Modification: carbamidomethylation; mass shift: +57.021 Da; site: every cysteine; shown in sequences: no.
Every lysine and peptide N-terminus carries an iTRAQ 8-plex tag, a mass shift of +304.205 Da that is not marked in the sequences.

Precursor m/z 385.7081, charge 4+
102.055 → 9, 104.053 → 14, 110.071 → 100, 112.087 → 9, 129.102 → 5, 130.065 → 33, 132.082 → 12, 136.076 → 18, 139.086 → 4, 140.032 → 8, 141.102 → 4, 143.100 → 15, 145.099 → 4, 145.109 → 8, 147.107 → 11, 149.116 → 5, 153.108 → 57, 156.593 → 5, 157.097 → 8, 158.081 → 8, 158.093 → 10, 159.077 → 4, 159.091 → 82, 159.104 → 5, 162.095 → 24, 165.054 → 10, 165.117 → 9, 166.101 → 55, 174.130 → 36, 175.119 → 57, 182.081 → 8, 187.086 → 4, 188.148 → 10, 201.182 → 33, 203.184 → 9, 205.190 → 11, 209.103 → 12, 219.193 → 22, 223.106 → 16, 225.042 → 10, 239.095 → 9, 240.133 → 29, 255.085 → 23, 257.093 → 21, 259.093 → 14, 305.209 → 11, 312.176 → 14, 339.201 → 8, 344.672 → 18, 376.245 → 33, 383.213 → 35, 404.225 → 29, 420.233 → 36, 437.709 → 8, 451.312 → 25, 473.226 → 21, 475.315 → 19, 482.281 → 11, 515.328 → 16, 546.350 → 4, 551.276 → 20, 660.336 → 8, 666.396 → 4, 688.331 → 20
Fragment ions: 175.119 -> y_1 +R, 312.176 -> y_2 +H, 156.593 -> y_2++, 383.213 -> y_3 +A, 482.281 -> y_4 +V, 666.396 -> y_6 +AL, 420.233 -> b_1 +D, 551.276 -> b_2 +M, 688.331 -> b_3 +H, 344.672 -> b_3++, 437.709 -> b_4++ +W, 473.226 -> b_5++ +A, 158.093 -> y_1-NH3, 660.336 -> a_3, 104.053 -> imm M, 110.071 -> imm H, 112.087 -> imm R-NH3, 159.091 -> imm W, 305.209 -> cleaved tag
Top hit: DMHWALVAHR - 0.99
Modified residues: only the fixed ones; Chemical formula: C62[13C]7H106N21[15N]O16S; Monoisotopic mass: 1538.8083 Da; Matched intensity: 40%; Bond coverage: 9 of 9; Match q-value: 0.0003; Precursor neutral mass: 1538.803 Da; Residues whose order the peaks leave open: none

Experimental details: Proteins were digested with trypsin. Spectra were acquired on Q Exactive.